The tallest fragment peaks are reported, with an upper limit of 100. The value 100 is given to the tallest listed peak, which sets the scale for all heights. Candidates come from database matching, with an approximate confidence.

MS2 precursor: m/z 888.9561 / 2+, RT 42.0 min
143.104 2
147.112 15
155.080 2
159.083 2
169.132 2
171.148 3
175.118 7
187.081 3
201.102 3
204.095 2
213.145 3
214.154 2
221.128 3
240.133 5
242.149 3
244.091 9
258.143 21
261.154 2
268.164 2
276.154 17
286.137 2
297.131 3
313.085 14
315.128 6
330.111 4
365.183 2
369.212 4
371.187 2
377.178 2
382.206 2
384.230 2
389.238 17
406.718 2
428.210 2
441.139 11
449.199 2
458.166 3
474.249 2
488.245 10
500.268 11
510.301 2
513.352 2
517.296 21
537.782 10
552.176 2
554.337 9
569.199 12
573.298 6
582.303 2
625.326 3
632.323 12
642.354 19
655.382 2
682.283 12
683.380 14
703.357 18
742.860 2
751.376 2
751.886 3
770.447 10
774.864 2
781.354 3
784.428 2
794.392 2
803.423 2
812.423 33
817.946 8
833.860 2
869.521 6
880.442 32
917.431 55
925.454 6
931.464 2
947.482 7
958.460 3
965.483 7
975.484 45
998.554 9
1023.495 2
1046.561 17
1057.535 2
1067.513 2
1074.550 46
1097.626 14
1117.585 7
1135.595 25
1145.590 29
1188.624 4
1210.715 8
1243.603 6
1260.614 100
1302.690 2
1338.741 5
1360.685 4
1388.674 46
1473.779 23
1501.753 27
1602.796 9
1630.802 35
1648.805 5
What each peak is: y1 at 147.112, y2 at 276.154, y3 at 389.238, y4 at 517.296, y5 at 632.323, y6 at 703.357, y8 at 965.483, b3 at 384.230, b5 at 554.337, b6 at 683.380, b7 at 812.423, b7^2 at 406.718, b8 at 975.484, b8^2 at 488.245, b9 at 1074.550, b9^2 at 537.782, b10 at 1145.590, b10^2 at 573.298, b11 at 1260.614, b12 at 1388.674, b13 at 1501.753, b13^2 at 751.376, b14 at 1630.802, y2-H2O at 258.143, y4-NH3 at 500.268, y8-H2O at 947.482, y8-H2O^2 at 474.249, y14-H2O at 1602.796, b8-NH3 at 958.460, b9-NH3 at 1057.535, b13-NH3^2 at 742.860, a6 at 655.382, a7 at 784.428, a9 at 1046.561, a12 at 1360.685, p-NH3^2 at 880.442, QL-CO internal at 214.154, QL internal at 242.149, DQ internal at 244.091, VAD internal at 286.137, ADQ internal at 315.128, QGIE internal at 428.210, YVAD internal at 449.199
Sequence: RVQGIEEYVADQLEK 99%
Modified residues: none | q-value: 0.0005 | Observed mass: 1775.898 Da | Termini: one end was not made by the enzyme

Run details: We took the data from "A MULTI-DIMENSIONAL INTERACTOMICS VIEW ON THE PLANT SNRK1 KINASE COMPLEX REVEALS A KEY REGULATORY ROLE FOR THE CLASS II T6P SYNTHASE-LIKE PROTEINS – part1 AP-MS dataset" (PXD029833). The biological material was derived from Arabidopsis thaliana. Proteolysis was carried out with trypsin.